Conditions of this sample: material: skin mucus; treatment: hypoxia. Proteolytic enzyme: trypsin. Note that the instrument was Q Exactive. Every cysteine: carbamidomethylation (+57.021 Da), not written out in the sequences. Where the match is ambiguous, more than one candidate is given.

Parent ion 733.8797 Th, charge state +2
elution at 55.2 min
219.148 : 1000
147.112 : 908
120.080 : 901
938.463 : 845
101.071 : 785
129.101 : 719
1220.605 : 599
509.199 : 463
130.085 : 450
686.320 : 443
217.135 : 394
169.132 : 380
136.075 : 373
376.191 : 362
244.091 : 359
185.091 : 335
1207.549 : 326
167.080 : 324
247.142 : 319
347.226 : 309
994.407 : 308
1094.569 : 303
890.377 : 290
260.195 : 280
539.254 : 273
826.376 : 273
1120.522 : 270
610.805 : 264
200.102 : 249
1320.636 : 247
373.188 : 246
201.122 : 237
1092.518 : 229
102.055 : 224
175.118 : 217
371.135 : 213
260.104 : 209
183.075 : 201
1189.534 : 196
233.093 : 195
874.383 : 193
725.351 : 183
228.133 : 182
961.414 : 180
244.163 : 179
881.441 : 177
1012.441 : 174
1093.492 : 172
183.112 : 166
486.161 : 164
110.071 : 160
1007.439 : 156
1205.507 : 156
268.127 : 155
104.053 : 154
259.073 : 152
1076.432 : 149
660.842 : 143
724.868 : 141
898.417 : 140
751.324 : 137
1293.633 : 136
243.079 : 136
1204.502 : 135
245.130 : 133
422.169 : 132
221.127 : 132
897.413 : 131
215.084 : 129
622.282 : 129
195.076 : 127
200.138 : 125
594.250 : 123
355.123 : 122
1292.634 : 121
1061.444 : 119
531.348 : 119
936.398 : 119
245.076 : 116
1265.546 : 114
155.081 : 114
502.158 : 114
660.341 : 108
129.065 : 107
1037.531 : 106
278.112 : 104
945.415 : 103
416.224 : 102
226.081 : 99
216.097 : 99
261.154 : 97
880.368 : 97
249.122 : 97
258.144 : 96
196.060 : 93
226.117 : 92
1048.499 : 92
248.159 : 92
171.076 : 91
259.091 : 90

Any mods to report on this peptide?
No, there is none to report.

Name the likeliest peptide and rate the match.
FVSESDRDALSLK [almost certain, 99%]

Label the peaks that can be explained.
147.112 y1, 260.195 y2, 347.226 y3, 531.348 y5, 1220.605 y11, 610.805 y11²⁺, 660.341 y12²⁺, 247.142 b2, 936.398 b8, 1007.439 b9, 1120.522 b10, 1207.549 b11, 1320.636 b12, 129.101 y1-H2O, 130.085 y1-NH3, 1189.534 b11-H2O, 219.148 a2, 1092.518 a10, 1292.634 a12, 724.868 prec-H2O²⁺, 102.055 imm(E), 120.080 imm(F), 660.842 y12²⁺+i, 1293.633 a12+i
Probably mixed in: EMQDAGM[+15.9949]FYSNR [z=2] - 175.118 y1, 376.191 y3, 539.254 y4, 686.320 y5, 890.377 y7, 961.414 y8, 1076.432 y9, 1204.502 y10